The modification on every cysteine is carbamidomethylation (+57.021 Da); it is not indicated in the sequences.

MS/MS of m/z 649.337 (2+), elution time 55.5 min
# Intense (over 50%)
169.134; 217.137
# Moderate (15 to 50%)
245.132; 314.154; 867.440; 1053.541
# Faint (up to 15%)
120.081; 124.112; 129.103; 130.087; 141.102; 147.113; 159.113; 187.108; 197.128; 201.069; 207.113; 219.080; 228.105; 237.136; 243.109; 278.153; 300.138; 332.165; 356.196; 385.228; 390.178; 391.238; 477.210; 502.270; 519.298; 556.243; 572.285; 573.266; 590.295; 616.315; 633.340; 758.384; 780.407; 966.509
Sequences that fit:
- LMSVSFNQLMK, secure
Elemental formula: C57H96N14O16S2; Protein: Glucokinase regulatory protein (GCKR, Q14397); Protein positions: 116-126; Stretches of unproven order: L1-M2
Peak labels:
120.081  Imm-F
129.103  y(1)-H2O
130.087  y(1)-NH3
147.113  y(1)
159.113  int SV-CO
187.108  int SV
201.069  int MS-H2O
217.137  a(2)
219.080  int MS
243.109  int NQ
245.132  b(2)
278.153  y(2)
314.154  b(3)-H2O
332.165  b(3)
356.196  int NQL
390.178  int FNQ
391.238  y(3)
477.210  int SFNQ
502.270  y(4)-NH3
519.298  y(4)
616.315  y(5)-NH3
633.340  y(5)
780.407  y(6)
867.440  y(7)
966.509  y(8)
1053.541  y(9)

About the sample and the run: In terms of species, the sample is from Homo sapiens. Precursor fragmentation: HCD.